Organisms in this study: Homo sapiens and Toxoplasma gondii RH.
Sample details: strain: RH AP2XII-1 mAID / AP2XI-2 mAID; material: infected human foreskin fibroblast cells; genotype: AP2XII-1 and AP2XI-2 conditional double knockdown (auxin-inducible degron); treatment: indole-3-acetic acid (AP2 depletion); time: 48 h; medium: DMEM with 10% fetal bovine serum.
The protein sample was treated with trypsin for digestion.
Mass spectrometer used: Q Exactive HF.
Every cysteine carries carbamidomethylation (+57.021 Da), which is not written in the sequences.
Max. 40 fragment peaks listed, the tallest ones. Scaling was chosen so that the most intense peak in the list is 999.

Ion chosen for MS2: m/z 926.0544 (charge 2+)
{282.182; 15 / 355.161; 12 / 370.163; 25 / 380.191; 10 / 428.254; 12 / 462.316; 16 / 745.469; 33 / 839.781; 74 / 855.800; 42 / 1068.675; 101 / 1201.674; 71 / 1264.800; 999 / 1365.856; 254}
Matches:
1) GVESLTPVAIIEGIALIR | 60%
Peak annotations: 1264.80 [y12], 1365.86 [y13], 1068.68 [y10], 355.16 [b4-H2O]